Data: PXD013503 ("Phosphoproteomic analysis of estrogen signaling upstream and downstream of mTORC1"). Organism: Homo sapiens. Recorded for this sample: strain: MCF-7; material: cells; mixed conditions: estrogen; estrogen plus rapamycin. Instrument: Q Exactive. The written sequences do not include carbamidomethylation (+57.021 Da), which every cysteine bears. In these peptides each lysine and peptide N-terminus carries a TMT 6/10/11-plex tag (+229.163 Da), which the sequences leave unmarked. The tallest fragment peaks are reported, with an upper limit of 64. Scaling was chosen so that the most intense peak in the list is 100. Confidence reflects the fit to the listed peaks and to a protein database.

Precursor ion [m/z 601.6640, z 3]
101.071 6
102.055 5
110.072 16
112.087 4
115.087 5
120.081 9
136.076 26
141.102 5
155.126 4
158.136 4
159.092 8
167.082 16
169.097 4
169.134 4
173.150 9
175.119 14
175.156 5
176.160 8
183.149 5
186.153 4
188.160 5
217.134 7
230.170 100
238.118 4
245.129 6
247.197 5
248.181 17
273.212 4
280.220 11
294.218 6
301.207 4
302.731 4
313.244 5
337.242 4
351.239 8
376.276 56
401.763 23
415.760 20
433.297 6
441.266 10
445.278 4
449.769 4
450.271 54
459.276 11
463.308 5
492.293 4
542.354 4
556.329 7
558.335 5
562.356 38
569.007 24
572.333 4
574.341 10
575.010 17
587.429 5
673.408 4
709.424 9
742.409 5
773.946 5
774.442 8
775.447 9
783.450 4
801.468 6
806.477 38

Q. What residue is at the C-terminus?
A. Lysine (K)

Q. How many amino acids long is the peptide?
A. Its length is 8 residues.

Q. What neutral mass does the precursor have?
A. M = (m/z − 1.00728) × 3 = 1801.970 Da.

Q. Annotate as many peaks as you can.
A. 102.055 [E immonium], 120.081 [F immonium], 159.092 [W immonium], 230.170 [cleaved tag], 294.218 [b1(2+)], 351.239 [b2(2+)], 376.276 [y1], 415.760 [b3(2+)], 450.271 [b4-H3PO4(2+)], 562.356 [y2], 569.007 [parent-H3PO4(3+)], 572.333 [b6-H3PO4(2+)], 587.429 [b1], 709.424 [y3], 806.477 [y4]

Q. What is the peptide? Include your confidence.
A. KNES[Phospho]PFWK 0.99